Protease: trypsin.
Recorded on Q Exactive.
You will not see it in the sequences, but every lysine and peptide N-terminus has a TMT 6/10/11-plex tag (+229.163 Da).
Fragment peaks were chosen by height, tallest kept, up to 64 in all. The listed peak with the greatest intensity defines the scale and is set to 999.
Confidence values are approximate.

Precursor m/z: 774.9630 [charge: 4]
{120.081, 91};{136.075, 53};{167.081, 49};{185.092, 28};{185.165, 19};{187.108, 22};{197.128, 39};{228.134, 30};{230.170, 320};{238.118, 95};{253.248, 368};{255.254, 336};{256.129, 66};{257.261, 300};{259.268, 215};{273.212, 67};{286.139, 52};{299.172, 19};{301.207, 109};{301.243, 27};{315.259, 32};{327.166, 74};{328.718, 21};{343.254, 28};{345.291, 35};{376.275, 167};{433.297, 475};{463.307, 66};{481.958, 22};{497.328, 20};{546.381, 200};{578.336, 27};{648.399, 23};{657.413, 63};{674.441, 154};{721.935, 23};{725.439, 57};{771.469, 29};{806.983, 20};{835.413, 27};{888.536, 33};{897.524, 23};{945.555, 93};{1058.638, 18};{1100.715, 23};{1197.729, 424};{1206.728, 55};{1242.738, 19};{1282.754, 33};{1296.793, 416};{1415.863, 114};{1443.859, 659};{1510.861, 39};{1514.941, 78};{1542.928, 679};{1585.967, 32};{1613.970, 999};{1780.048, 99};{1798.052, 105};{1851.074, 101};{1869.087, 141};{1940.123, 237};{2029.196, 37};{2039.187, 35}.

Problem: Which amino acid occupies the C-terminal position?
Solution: Lysine (K).

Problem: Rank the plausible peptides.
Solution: {"APVLDKDVFVAPSAAVIGDVQIGK": "very high"}

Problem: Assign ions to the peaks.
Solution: F immonium 120.081 | PS-H2O internal 167.081 | PS internal 185.092 | PV internal 197.128 | VQ internal 228.134 | intact tag 230.170 | APS-H2O internal 238.118 | APS internal 256.129 | a1 273.212 | IGD internal 286.139 | QIG internal 299.172 | b1 301.207 | APSA internal 327.166 | y1 376.275 | y2 433.297 | b3 497.328 | y3 546.381 | y4-NH3 657.413 | y4 674.441 | b5 725.439 | y6 888.536 | PVLDKD internal 897.524 | y7 945.555 | y8 1058.638 | b7 1197.729 | y11-NH3 1282.754 | b8 1296.793 | a9 1415.863 | b9 1443.859 | a10 1514.941 | b10 1542.928 | a11 1585.967 | b11 1613.970 | b13-H2O 1780.048 | b13 1798.052 | b14-H2O 1851.074 | b14 1869.087 | b15 1940.123 | b16 2039.187

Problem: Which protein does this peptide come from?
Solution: Gamma carbonic anhydrase 2 (KIW84_050530, A0A9D4WJY9, Pisum sativum), residues 52 to 75.

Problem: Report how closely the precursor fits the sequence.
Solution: Calculated m/z: 774.9624; error: +0.8 ppm.

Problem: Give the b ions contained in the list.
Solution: b1, b3, b5, b7, b8, b9, b10, b11, b13, b14, b15 and b16.